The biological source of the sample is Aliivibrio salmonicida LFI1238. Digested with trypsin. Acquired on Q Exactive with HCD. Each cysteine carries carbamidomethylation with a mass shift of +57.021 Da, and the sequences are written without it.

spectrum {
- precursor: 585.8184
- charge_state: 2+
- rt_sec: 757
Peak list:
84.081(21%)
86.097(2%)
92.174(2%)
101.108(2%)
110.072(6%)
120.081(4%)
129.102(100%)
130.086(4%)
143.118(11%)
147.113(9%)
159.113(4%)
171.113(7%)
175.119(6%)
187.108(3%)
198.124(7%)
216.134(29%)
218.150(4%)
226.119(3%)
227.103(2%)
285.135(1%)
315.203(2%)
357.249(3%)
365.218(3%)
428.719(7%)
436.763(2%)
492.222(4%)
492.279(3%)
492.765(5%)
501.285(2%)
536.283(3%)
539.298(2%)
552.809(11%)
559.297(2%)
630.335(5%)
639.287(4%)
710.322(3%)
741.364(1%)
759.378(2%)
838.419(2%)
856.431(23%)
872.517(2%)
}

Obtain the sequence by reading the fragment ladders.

The precursor ion at m/z 585.8184 carries charge 2+, so its neutral mass is 1169.622 Da.

y-ion series, C-terminus onward, starting at 19.018 (water plus a proton):
y1 147.113: +128.095 = K
y2 218.150: +71.037 = A
y3 365.218: +147.068 = F
y5 559.297: +194.079 = a mass that would fit G + H
y6 630.335: +71.038 = A
y7 759.378: +129.043 = E
y8 856.431: +97.053 = P
What is left from the last y ion to MH+: 314.20 = residues left unassigned

b series read N-terminus first; origin at a proton (1.007):
b2 187.108: +186.101 = a mass that would fit S + V
b3 315.203: +128.095 = K

Reading, N- to C-terminus: [186.101]KPEA[194.079]FAK (unresolved stretches are given as masses).

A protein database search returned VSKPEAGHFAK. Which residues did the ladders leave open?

186.101 Da is VS, whose residues add up to 186.100.
194.079 Da is GH, whose residues add up to 194.080.
The whole peptide comes to 1169.619 Da, against 1169.622 measured.

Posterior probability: 99%
What each peak is:
m/z 147.113: y1
m/z 218.150: y2
m/z 365.218: y3
m/z 559.297: y5
m/z 630.335: y6
m/z 759.378: y7
m/z 856.431: y8
m/z 428.719: y8 2+
m/z 492.765: y9 2+
m/z 536.283: y10 2+
m/z 187.108: b2
m/z 315.203: b3
m/z 129.102: y1-H2O
m/z 130.086: y1-NH3
m/z 741.364: y7-H2O
m/z 838.419: y8-H2O
m/z 159.113: a2
m/z 492.222: int(PEAGH)
m/z 639.287: int(PEAGHF)
m/z 84.081: imm(K-NH3)
m/z 101.108: imm(K)
m/z 110.072: imm(H)
m/z 120.081: imm(F)